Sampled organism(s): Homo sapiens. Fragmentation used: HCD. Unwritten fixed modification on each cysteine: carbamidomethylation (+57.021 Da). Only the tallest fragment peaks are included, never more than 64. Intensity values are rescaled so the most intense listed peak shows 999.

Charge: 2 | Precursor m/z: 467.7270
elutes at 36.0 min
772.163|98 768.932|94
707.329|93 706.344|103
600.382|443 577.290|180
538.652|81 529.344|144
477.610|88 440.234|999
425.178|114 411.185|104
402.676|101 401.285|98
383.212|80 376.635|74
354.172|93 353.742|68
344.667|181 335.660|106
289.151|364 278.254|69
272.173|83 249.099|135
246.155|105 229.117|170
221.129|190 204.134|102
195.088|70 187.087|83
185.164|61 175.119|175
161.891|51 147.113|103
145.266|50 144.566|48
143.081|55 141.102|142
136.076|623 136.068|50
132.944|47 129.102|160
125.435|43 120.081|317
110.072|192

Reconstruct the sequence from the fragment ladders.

In neutral form, the 2+ precursor at m/z 467.7270 has a mass of 933.439 Da.

Start at 19.018 (water plus a proton) and follow the y series from the C-terminus:
y1 175.119: +156.101 = R
y2 246.155: +71.036 = A
y3 383.212: +137.057 = H
y4 440.234: +57.022 = G
y5 577.290: +137.056 = H
y6 706.344: +129.054 = E
MH+ - last y ion: 228.10 = maybe D + L/I, or E + V, or M + P, or N + N; order not shown

Result: <228.10>EHGHAR, incomplete where a mass is shown.

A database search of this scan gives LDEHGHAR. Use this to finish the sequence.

228.10: LD, 228.111 by calculation
The whole peptide comes to 933.442 Da, against 933.439 measured.

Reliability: 0.99
Fragment annotation: 175.119 is y1 | 246.155 is y2 | 383.212 is y3 | 440.234 is y4 | 577.290 is y5 | 289.151 is y5++ | 706.344 is y6 | 411.185 is y7++ | 229.117 is b2 | 344.667 is y6-H2O++ | 402.676 is y7-NH3++ | 195.088 is int. HG | 110.072 is imm H